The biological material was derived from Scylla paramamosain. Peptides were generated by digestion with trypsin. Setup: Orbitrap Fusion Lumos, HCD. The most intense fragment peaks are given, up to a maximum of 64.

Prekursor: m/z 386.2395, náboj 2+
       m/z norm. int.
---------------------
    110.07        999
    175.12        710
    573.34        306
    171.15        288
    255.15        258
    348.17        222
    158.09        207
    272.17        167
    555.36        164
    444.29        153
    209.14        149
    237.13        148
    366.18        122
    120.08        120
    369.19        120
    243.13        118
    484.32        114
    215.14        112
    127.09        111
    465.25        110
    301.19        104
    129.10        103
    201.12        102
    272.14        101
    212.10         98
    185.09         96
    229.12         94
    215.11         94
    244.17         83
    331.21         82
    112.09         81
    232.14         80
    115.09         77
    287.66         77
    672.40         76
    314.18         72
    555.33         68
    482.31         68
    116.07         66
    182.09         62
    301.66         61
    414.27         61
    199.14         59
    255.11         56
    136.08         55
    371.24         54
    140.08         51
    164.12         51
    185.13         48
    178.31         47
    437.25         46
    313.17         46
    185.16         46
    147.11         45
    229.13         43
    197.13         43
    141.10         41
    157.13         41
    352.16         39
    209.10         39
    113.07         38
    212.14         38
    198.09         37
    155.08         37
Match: VVELVGR [very high, 99%]
Elemental formula: C34H62N10O10; Calculated mass: 770.4650 Da; Precursor error: -0.8 ppm; Intensity explained: 30%; Bonds covered: 6 of 6; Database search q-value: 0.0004; Protein: TOM1-like protein 2 (O3P69_014361, A0AAW0TAU5); Species: Scylla paramamosain; Residues the ladder does not order: none
Fragment assignments: 112.09 = imm(R-NH3); 158.09 = y1-NH3; 171.15 = a2; 175.12 = y1; 199.14 = b2; 215.11 = y2-NH3; 232.14 = y2; 314.18 = y3-NH3; 331.21 = y3; 444.29 = y4; 555.33 = y5-H2O; 573.34 = y5; 672.40 = y6